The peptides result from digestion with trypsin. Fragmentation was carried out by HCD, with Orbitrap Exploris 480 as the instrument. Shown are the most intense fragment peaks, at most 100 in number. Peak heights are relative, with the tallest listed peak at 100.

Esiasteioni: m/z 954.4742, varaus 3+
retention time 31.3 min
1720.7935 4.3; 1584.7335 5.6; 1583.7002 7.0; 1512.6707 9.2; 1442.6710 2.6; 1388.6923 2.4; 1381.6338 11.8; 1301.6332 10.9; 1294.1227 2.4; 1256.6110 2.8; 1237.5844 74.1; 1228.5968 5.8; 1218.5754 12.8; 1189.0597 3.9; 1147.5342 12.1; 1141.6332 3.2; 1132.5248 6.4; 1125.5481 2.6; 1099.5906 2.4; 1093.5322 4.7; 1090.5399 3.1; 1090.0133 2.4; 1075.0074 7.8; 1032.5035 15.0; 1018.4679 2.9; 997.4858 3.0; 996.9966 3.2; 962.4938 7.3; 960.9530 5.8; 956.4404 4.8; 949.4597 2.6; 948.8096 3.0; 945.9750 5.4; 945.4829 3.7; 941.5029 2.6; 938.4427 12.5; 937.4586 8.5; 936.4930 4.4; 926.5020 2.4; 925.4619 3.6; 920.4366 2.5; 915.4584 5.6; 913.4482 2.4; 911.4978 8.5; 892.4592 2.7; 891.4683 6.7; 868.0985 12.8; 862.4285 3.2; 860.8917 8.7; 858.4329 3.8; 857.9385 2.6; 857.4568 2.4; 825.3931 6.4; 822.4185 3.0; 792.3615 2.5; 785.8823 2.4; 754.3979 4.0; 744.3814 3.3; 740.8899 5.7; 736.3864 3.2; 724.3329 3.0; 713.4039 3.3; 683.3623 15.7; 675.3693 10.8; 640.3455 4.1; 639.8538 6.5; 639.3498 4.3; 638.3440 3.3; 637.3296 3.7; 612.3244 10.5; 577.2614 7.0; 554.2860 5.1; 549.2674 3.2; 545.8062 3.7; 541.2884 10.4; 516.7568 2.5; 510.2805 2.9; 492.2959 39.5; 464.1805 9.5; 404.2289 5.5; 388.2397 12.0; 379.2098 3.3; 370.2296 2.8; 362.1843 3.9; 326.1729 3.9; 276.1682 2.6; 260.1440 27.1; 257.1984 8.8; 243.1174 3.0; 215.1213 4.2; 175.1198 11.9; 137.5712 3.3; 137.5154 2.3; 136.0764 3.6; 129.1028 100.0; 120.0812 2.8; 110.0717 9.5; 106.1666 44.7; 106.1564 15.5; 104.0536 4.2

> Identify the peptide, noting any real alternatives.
{"MKKPLDLDTVHAMYADYWAAHQTR": 0.99}

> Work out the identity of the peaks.
Imm-M 104.0536
Imm-H 110.0717
Imm-Y 136.0764
y1 175.1198
b2-NH3 243.1174
internal-KK 257.1984
b2 260.1440
y2 276.1682
internal-PLD 326.1729
b3-H2O 370.2296
b3 388.2397
y3 404.2289
y8++ 516.7568
y4 541.2884
internal-PLDLD 554.2860
y5 612.3244
b11++ 639.8538
b12++ 675.3693
y6 683.3623
b6 713.4039
b13++ 740.8899
y13++ 792.3615
b14++ 822.4185
y21+++ 825.3931
b15++ 857.9385
b15++ M+1 858.4329
y14++ 860.8917
y22+++ 868.0985
b16++ 915.4584
b8 941.5029
precursor-NH3+++ 948.8096
y16++ 960.9530
b17++ 996.9966
y17++ 1018.4679
y8 1032.5035
y18++ 1075.0074
b18++ 1090.0133
b19++ 1125.5481
y19++ 1132.5248
b10 1141.6332
y9 1147.5342
y20++ 1189.0597
y10 1218.5754
y21-H2O++ 1228.5968
y21++ 1237.5844
y22++ 1301.6332
y11 1381.6338
y12 1512.6707
y13 1583.7002
y14 1720.7935